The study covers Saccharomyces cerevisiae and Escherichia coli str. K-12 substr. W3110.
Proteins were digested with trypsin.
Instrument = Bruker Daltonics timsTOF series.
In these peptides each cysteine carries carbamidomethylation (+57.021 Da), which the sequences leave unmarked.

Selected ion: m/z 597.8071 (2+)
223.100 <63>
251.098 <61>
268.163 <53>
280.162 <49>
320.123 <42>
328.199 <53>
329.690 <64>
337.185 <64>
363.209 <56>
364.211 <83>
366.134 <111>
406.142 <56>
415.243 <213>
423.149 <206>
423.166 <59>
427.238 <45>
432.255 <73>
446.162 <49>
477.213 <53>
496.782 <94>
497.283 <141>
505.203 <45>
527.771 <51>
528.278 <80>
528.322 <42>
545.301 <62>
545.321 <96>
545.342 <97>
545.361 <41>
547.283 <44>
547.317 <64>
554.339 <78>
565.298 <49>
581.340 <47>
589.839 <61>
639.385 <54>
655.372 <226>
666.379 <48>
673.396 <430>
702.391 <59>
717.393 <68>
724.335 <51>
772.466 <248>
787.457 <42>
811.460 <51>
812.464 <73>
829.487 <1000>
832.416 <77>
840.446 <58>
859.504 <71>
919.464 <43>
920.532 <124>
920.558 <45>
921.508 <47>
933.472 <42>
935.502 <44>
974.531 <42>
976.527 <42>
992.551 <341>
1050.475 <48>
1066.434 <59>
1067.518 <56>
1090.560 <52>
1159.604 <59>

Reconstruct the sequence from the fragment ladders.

With a charge of 2+, the precursor at m/z 597.8071 amounts to 1193.600 Da as a neutral molecule.

For the y series, read from the C-terminus and start from water plus a proton (19.018):
y ion 432.255: +413.237 = a gap, not read here
y ion 545.342: +113.087 = L/I
y ion 673.396: +128.054 = Q
y ion 772.466: +99.070 = V
y ion 829.487: +57.021 = G
y ion 992.551: +163.064 = Y
From: last y ion; to: whole peptide (MH+); difference: 202.06 = a mass that would fit D + S

The b-ion series, read from the N-terminus, with a start of 1.007 (one proton):
b ion 366.134: +365.127 = a gap, not read here
b ion 423.149: +57.015 = G
b ion 919.464: +496.315 = a gap, not read here
Beyond the last b ion, up to the whole peptide (MH+, less water): 257.13 = a mass that would fit A + W, or E + K, or R + T

b 919.464 plus y 432.255 differs from the neutral mass plus two protons by 156.10 = R

These steps get as far as <gap 202.06>YGVQLR<gap 257.13>, leaving the gaps open. Any L could be I.

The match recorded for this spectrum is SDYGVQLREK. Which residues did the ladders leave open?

The gap of 202.06 is SD, calculated 202.059.
The gap of 257.13 is EK, calculated 257.138.
Peptide mass: 1193.604 Da (calculated).

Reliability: high, 99%
Matched peaks:
829.487	y_7
673.396	y_5
992.551	y_8
772.466	y_6
415.243	y_7++
423.149	b_4
366.134	b_3
545.342	y_4
496.782	y_8++
432.255	y_3
812.464	y_7-NH3
328.199	y_5-H2O++
1090.560	y_9-NH3
919.464	b_8
528.322	y_4-NH3
974.531	y_8-H2O